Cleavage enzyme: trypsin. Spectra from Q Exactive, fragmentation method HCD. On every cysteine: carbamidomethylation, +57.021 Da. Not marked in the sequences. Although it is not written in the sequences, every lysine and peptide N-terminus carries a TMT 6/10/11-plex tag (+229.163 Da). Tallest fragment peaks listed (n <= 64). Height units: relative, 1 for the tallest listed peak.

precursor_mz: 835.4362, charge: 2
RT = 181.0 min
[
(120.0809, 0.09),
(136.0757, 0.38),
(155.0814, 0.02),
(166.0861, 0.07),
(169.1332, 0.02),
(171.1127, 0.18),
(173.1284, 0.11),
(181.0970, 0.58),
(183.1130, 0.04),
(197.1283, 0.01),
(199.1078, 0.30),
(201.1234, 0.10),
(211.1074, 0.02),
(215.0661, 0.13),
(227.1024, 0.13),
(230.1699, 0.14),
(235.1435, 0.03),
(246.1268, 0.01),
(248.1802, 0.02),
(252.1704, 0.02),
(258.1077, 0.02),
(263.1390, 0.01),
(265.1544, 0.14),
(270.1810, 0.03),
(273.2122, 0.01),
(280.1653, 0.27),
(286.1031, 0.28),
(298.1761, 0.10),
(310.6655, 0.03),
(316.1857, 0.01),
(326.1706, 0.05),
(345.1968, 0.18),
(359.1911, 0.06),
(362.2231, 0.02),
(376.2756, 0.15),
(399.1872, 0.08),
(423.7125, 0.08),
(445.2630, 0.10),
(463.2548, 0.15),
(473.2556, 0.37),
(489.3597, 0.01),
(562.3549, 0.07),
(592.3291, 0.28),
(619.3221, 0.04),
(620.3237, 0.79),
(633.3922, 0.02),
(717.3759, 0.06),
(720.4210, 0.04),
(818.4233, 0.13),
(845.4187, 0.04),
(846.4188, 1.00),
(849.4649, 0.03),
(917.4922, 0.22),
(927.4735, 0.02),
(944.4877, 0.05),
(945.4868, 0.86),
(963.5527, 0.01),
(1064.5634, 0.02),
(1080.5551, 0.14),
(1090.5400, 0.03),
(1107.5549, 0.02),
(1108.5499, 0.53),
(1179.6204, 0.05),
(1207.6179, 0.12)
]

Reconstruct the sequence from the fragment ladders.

Precursor m/z 835.4362, charge 2+, neutral mass 1668.858 Da.

Series: y; read from: C-terminus; start: water plus a proton (19.018):
y1 166.0861: +147.0683 = F
y2 265.1544: +99.0683 = V
y4 463.2548: +198.1004 = a gap, perhaps P + T
Gap between the last y ion and the whole peptide (MH+): 1206.61 = a gap of unknown composition

Take a proton (1.007) as the start and read the b series from the N-terminus:
b1 345.1968: +344.1895 = D with the terminal +229.16
b2 473.2556: +128.0588 = Q
b3 620.3237: +147.0681 = F
b4 717.3759: +97.0522 = P
b5 846.4188: +129.0429 = E
b6 945.4868: +99.0680 = V
b7 1108.5499: +163.0631 = Y
b8 1207.6179: +99.0680 = V

Result: DQFPEVYV<gap 198.1004>VF, incomplete where a mass is shown.

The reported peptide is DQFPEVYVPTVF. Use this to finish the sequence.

198.1004 = PT (calculated 198.100)
Peptide mass: 1668.860 Da (calculated).

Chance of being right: 0.99
Assignments: 120.08 = F immonium; 136.08 = Y immonium; 166.09 = y1; 169.13 = int. VP-CO; 171.11 = int. PT-CO; 173.13 = int. TV-CO; 181.10 = int. PT-H2O; 183.11 = int. TV-H2O; 197.13 = int. VP; 199.11 = int. PT; 201.12 = int. TV; 227.10 = int. PE; 230.17 = cleaved tag; 235.14 = int. VY-CO; 263.14 = int. VY; 265.15 = y2; 280.17 = int. VPT-H2O; 298.18 = int. VPT; 326.17 = int. PEV; 345.20 = b1; 445.26 = a2; 463.25 = y4; 473.26 = b2; 592.33 = a3; 620.32 = b3; 717.38 = b4; 818.42 = a5; 846.42 = b5; 917.49 = a6; 927.47 = b6-H2O; 945.49 = b6; 1080.56 = a7; 1090.54 = b7-H2O; 1108.55 = b7; 1179.62 = a8; 1207.62 = b8